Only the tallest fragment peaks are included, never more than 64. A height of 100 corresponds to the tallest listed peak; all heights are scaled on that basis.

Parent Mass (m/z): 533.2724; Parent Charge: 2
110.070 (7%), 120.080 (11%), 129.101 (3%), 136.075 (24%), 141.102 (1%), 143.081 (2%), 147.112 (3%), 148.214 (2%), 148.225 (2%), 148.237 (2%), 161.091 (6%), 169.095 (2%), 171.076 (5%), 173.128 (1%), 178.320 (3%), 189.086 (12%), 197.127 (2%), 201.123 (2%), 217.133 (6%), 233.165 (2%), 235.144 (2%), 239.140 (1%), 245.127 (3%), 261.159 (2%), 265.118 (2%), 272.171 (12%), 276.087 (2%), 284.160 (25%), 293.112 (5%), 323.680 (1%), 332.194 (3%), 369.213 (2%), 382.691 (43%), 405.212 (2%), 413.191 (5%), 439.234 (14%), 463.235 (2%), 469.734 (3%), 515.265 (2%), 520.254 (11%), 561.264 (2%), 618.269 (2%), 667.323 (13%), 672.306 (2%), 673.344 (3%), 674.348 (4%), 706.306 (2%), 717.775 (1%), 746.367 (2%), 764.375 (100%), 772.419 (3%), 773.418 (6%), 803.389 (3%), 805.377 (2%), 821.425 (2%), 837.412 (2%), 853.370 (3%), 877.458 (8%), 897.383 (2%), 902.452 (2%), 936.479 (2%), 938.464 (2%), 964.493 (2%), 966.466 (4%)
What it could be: {"TSLPFGMGGAK": 0.99}
Modified residues: none; Formula: C47H76N12O14S; Precursor mass error: -2.1 ppm; Intensity explained: 66%; Precursor neutral mass: 1064.530 Da; Residues whose order the peaks leave open: G8-A10
Explained peaks:
110.070 (7%) <unknown>, 120.080 (11%) <F immonium>, 129.101 (3%) <y1-H2O>, 136.075 (24%) <unknown>, 141.102 (1%) <unknown>, 143.081 (2%) <unknown>, 147.112 (3%) <y1>, 148.214 (2%) <unknown>, 148.225 (2%) <unknown>, 148.237 (2%) <unknown>, 161.091 (6%) <a2>, 169.095 (2%) <unknown>, 171.076 (5%) <b2-H2O>, 173.128 (1%) <unknown>, 178.320 (3%) <unknown>, 189.086 (12%) <b2>, 197.127 (2%) <unknown>, 201.123 (2%) <y2-NH3>, 217.133 (6%) <internal-PF-CO>, 233.165 (2%) <unknown>, 235.144 (2%) <unknown>, 239.140 (1%) <unknown>, 245.127 (3%) <internal-PF>, 261.159 (2%) <unknown>, 265.118 (2%) <unknown>, 272.171 (12%) <unknown>, 276.087 (2%) <unknown>, 284.160 (25%) <b3-H2O>, 293.112 (5%) <unknown>, 323.680 (1%) <unknown>, 332.194 (3%) <y4>, 369.213 (2%) <unknown>, 382.691 (43%) <y8^2>, 405.212 (2%) <unknown>, 413.191 (5%) <unknown>, 439.234 (14%) <y9^2>, 463.235 (2%) <y5>, 469.734 (3%) <unknown>, 515.265 (2%) <unknown>, 520.254 (11%) <y6>, 561.264 (2%) <unknown>, 618.269 (2%) <unknown>, 667.323 (13%) <y7>, 672.306 (2%) <unknown>, 673.344 (3%) <unknown>, 674.348 (4%) <unknown>, 706.306 (2%) <unknown>, 717.775 (1%) <unknown>, 746.367 (2%) <unknown>, 764.375 (100%) <y8>, 772.419 (3%) <unknown>, 773.418 (6%) <unknown>, 803.389 (3%) <unknown>, 805.377 (2%) <unknown>, 821.425 (2%) <unknown>, 837.412 (2%) <unknown>, 853.370 (3%) <unknown>, 877.458 (8%) <y9>, 897.383 (2%) <unknown>, 902.452 (2%) <unknown>, 936.479 (2%) <unknown>, 938.464 (2%) <unknown>, 964.493 (2%) <y10>, 966.466 (4%) <unknown>

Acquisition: Species listed for the study: Yarrowia lipolytica and Rhodotorula toruloides. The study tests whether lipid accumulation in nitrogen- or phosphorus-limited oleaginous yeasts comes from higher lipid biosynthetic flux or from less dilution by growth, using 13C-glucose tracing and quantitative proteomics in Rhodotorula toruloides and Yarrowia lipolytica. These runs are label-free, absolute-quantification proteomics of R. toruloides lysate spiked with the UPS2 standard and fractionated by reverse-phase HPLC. Recorded for this sample: strain: IFO0880; material: cells; method: label-free data-dependent acquisition, Orbitrap Fusion Lumos. The digesting enzyme was trypsin. Tandem mass spectra were obtained by HCD.